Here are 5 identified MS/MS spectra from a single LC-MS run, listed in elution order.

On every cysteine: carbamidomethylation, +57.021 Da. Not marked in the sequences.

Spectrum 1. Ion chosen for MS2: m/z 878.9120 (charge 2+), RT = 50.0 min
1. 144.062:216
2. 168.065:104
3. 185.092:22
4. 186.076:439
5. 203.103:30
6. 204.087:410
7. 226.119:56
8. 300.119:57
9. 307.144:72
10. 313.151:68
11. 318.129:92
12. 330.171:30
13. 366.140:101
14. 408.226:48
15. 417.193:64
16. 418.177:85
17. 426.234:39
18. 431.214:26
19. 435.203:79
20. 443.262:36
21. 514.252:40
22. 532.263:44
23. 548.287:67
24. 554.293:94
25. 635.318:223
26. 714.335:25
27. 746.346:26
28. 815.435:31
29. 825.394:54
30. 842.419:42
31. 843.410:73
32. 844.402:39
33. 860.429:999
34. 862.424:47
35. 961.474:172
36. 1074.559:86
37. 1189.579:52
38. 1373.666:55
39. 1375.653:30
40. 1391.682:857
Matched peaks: 860.429: y7, 1391.682: Y0, 186.076: oxonium HexNAc-H2O, 204.087: oxonium HexNAc, 635.318: y5, 961.474: y8, 168.065: oxonium HexNAc-2H2O, 366.140: oxonium HexHexNAc, 554.293: PQSLQ internal, 318.129: b3, 1074.559: y9, 418.177: y3-17, 435.203: y3, 843.410: y7-17, 307.144: y2, 313.151: PQS internal, 548.287: y4, 417.193: y3-18, 300.119: b3-18, 226.119: PQ internal, 1189.579: y10, 532.263: b5, 842.419: y7-18, 514.252: b5-18, 426.234: PQSL internal, 844.402: b8, 203.103: b2, 746.346: y6-17, 431.214: b4, 185.092: b2-18
Likeliest peptide: TTDLTPQSLQCK, carrying O-linked sugar of composition HexNAc1Hex1 (+365.132 Da) at an undetermined site
Est. probability: 0.90
Observed mass: 1755.809 Da

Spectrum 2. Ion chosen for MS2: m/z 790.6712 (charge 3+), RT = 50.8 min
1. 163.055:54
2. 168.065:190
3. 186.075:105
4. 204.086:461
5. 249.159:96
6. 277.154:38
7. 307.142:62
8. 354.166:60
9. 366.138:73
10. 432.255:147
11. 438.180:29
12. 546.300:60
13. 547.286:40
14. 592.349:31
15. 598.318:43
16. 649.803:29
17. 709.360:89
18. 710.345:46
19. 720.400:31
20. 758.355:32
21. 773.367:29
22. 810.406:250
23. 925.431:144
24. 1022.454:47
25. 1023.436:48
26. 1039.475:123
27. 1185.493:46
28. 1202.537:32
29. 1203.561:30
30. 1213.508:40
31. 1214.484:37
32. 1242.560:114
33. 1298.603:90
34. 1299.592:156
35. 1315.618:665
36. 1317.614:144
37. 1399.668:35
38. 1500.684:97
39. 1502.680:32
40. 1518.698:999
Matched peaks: 1518.698: Y1, 1315.618: Y0, 204.086: oxonium HexNAc, 810.406: y7, 168.065: oxonium HexNAc-2H2O, 432.255: y4, 925.431: y8, 1039.475: y9, 186.075: oxonium HexNAc-H2O, 249.159: a2, 709.360: y6, 366.138: oxonium HexHexNAc, 546.300: y5, 1023.436: Y4(2+), 1022.454: y9-17, 1185.493: parent(2+), 277.154: b2, 1202.537: y10
Likeliest peptide: LYN[+1054.3700]DTYNGLSR
Est. probability: 0.90
Molecular formula: C97H152N18O50
Mass error: +0.5 ppm
Share of listed intensity explained: 74%
Observed mass: 2368.992 Da

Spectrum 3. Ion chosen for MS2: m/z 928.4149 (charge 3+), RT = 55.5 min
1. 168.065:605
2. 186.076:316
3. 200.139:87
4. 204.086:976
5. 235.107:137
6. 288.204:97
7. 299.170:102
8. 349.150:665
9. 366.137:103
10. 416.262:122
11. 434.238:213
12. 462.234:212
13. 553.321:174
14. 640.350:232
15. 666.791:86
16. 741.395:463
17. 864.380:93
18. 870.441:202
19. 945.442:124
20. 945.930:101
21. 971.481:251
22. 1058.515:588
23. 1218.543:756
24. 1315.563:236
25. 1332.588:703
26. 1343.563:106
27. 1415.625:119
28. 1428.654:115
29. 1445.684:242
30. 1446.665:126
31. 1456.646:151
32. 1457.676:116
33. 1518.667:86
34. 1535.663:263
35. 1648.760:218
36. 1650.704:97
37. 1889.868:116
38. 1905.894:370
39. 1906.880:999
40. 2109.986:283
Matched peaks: 1906.880: Y0, 204.086: oxonium HexNAc, 1218.543: y10, 1332.588: y11, 349.150: b3, 168.065: oxonium HexNAc-2H2O, 1058.515: y9, 741.395: y6, 186.076: oxonium HexNAc-H2O, 2109.986: Y1, 971.481: y8, 1445.684: y12, 1315.563: y11-17, 640.350: y5, 434.238: a4, 462.234: b4, 870.441: y7, 553.321: y4, 235.107: b2, 416.262: y3, 1428.654: y12-17, 366.137: oxonium HexHexNAc, 299.170: ANL internal, 288.204: y2, 666.791: y11(2+)
Likeliest peptide: YANLLNCSTETSHQIR with an N-glycan of about 876 Da, composition not settled
Est. probability: 0.90
Observed mass: 2782.223 Da

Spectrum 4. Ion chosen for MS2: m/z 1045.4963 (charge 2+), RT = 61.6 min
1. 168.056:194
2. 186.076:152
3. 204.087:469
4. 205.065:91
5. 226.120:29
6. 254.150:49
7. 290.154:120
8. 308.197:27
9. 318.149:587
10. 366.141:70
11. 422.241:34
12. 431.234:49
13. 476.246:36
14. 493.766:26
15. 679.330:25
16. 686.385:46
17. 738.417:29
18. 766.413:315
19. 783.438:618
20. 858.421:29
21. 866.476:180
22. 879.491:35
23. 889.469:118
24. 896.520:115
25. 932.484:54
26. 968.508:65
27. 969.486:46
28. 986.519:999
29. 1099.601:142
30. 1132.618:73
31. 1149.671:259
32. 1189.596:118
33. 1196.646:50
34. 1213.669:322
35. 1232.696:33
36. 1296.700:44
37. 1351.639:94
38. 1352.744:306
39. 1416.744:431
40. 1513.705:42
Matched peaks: 783.438: y7, 318.149: b3, 204.087: oxonium HexNAc, 1416.744: Y1, 1213.669: Y0, 766.413: y7-17, 186.076: oxonium HexNAc-H2O, 290.154: a3, 896.520: y8, 205.065: b2, 366.141: oxonium HexHexNAc, 254.150: b3-64, 431.234: b4, 686.385: y6, 476.246: y4, 879.491: y8-17, 422.241: PPLN internal, 738.417: b7, 308.197: LPP internal
Likeliest peptide: M[+15.9949]GILPPLNNTK, glycosylated (about 876 Da of glycan, composition uncertain)
Est. probability: 0.90
Observed mass: 2088.978 Da

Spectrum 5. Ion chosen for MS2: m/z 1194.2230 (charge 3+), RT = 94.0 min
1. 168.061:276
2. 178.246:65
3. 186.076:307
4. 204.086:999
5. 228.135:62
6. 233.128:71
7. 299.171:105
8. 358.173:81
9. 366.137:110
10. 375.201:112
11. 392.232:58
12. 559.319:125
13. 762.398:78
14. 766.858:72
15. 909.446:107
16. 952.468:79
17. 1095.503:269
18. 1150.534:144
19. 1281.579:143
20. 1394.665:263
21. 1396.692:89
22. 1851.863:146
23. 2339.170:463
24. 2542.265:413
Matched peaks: 204.086: oxonium HexNAc, 2339.170: Y0, 2542.265: Y1, 186.076: oxonium HexNAc-H2O, 1095.503: b11, 1394.665: b13, 1281.579: b12, 559.319: y5, 375.201: y3, 366.137: oxonium HexHexNAc, 909.446: b9, 299.171: b3, 358.173: y3-17, 228.135: b2
Likeliest peptide: LNALGESSHADWISSVLALNNK carrying about 1241 Da of N-glycan of unsettled composition
Est. probability: 0.90
Observed mass: 3579.647 Da

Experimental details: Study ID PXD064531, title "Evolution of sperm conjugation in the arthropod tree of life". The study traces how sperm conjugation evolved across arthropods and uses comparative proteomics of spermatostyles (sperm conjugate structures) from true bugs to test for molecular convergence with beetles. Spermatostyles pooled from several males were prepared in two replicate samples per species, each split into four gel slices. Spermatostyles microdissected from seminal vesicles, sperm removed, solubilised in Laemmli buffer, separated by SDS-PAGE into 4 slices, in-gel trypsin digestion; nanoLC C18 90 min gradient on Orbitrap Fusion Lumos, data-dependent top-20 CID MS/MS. Sample details: organism: Cuerna striata; material: spermatostyles (pooled from several males); extract: SDS-PAGE gel slice, in-gel tryptic digest; fraction: gel slice 2. Proteolysis was carried out with trypsin. Instrument: Orbitrap Fusion Lumos.